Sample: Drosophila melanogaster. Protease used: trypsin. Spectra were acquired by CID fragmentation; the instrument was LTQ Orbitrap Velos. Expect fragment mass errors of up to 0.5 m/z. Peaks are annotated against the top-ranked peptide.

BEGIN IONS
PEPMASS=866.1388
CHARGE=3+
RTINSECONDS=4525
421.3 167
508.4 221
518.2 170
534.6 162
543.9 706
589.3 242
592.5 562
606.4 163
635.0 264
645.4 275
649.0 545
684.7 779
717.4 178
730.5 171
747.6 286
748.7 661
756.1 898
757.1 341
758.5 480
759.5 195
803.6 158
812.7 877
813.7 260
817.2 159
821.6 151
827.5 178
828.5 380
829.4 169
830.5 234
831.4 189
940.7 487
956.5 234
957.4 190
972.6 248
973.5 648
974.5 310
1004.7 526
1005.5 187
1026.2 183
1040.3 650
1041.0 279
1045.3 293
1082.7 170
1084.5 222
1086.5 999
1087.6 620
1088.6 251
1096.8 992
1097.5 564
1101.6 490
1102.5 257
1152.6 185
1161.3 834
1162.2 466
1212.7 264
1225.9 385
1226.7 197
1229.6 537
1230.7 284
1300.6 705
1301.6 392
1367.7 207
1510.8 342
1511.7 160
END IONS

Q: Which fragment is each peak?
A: y4 518.2; y5 +A 589.3; y6 +Q 717.4; y8 +QQ 973.5; y9 +Q 1101.6; y10 +Q 1229.6; y11 +A 1300.6; y13 +PL 1510.8; y13(2+) 756.1; y18(2+) 1045.3; b4 508.4; b5 +H 645.4; b6 +I 758.5; b8 +TL 972.6; b9 +N 1086.5; b9(2+) 543.9; b10(2+) +P 592.5; b11(2+) +L 649.0; b12 +A 1367.7; b12(2+) 684.7; b13(2+) +Q 748.7; b16(2+) +QQQ 940.7; b17(2+) +Q 1004.7; b18(2+) +A 1040.3; b19(2+) +L 1096.8; b20(2+) +E 1161.3; b21(2+) +E 1225.9; y8-NH3 956.5; y9-NH3 1084.5; y10-NH3 1212.7; b14-H2O(2+) 803.6; a6 730.5; b14(2+) or y14(2+) 812.7; b6 isotope 759.5; y8 isotope 974.5; b9 isotope 1087.6; y9 isotope 1102.5; y10 isotope 1230.7; y11 isotope 1301.6; y13 isotope 1511.7

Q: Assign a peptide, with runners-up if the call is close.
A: TRHIHITLNPLAQQQQQALEEK (near certain)

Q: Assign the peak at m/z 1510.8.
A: m/z 1510.8 represents y13, namely the last 13 residues (PLAQQQQQALEEK), charge 1+.

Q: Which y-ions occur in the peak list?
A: y4, y5, y6, y8, y9, y10, y11, y13 and y18.